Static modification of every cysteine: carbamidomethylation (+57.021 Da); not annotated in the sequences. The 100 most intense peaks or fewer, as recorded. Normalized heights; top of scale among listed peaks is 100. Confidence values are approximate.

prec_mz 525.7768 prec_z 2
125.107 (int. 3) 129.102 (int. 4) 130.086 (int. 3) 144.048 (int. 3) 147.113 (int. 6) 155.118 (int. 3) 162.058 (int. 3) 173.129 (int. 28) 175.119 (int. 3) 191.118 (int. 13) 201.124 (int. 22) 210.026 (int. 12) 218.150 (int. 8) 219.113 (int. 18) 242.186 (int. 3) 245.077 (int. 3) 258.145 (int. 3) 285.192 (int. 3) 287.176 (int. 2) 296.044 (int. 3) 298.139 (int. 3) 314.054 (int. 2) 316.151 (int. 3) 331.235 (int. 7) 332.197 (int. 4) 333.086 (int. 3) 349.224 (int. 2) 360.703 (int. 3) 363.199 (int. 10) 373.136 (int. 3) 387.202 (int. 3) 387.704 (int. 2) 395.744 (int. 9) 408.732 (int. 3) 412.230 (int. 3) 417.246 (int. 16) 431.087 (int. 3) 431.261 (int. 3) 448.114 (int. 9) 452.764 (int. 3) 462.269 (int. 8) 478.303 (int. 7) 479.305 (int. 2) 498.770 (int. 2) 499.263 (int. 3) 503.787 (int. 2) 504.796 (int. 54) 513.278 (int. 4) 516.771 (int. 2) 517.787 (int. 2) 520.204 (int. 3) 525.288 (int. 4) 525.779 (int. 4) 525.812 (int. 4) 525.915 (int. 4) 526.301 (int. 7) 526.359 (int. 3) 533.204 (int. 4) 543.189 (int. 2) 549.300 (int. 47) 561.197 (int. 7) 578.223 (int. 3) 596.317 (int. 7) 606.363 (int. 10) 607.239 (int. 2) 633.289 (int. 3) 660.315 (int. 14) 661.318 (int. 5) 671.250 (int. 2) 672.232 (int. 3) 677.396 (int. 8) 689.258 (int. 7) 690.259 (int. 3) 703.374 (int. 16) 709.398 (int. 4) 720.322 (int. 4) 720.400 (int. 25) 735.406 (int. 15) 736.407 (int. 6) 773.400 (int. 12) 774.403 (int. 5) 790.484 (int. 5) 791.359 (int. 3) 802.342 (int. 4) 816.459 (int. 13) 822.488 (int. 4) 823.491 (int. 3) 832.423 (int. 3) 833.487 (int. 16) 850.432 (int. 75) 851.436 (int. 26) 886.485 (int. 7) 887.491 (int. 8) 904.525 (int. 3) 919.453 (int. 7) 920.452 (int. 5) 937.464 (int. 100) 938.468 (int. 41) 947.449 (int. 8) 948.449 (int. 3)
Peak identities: 129.102 = y(1)-H2O, 130.086 = y(1)-NH3, 147.113 = y(1), 173.129 = a(2), 201.124 = b(2), 218.150 = y(2), 298.139 = b(3)-H2O, 316.151 = b(3), 331.235 = y(3), 332.197 = internal-FLA, 373.136 = internal-DEQ, 478.303 = y(4), 479.305 = y(4) 13C, 516.771 = precursor-H2O++, 520.204 = internal-DEQF, 525.779 = precursor++, 606.363 = y(5), 720.322 = b(6), 735.406 = y(6), 736.407 = y(6) 13C, 832.423 = y(7)-H2O, 850.432 = y(7), 851.436 = y(7) 13C, 919.453 = y(8)-H2O, 920.452 = y(8)-H2O 13C, 937.464 = y(8), 938.468 = y(8) 13C
Putative IDs: {"LSDEQFLAK": "99%"}
PTMs: none | Formula: C47H75N11O16 | Mass error: -0.3 ppm | Bond coverage: 8 of 8 | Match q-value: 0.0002 | From protein: Valine--tRNA ligase (valS, Q3ZZG9) | Protein's organism: Dehalococcoides mccartyi | Order taken from the database: none
Likely interfering peptide: CGDDLQLIM(ox)THQK (3+), giving 333.086 = b(3), 412.230 = y(3), 448.114 = b(4), 513.278 = y(4), 561.197 = b(5), 660.315 = y(5), 689.258 = b(6), 773.400 = y(6), 802.342 = b(7), 886.485 = y(7)

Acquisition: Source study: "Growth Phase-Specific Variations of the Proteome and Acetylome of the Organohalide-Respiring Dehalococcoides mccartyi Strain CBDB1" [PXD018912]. This sample is of Dehalococcoides mccartyi CBDB1 origin. The study examines how the proteome and the lysine acetylome of the organohalide-respiring bacterium Dehalococcoides mccartyi strain CBDB1 change across growth phases when it grows on 1,2,3-trichlorobenzene. Triplicate cultures were harvested in exponential and stationary phase. A second experiment also covered the inoculum and a control culture without electron acceptor, alongside transcript quantification of reductive dehalogenase genes. Proteolysis: trypsin.